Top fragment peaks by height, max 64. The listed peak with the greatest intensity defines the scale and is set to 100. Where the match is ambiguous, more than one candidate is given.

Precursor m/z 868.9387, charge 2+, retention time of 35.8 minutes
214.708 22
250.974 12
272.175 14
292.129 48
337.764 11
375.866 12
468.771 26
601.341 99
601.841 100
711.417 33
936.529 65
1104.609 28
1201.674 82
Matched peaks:
mz,ion
601.841,y11^2+i
601.341,y11^2
1201.674,y11
936.529,y8
292.129,b2
711.417,y6
1104.609,y10
468.771,y8^2
272.175,y2
Best candidate: YQEDPPAPQPK(lac)AAPR
Probability: 0.35

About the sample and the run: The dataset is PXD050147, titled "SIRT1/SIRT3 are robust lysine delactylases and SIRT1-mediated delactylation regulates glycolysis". Sample: Homo sapiens. The study asks whether the sirtuins SIRT1 and SIRT3 remove lysine lactylation (Kla) and which proteins they target. Proteins from wild-type, SIRT1 knockout and SIRT3 knockout HepG2 cells were digested, and lactylated or acetylated peptides were enriched with pan-specific antibodies and quantified. The sample: strain: HepG2; material: cells; health: hepatoblastoma; genotype: SIRT1 knockout; extract: lysine lactylation peptide enrichment (pan anti-Kla). The peptides come from proteins digested with trypsin. Measured on Q Exactive HF (HCD).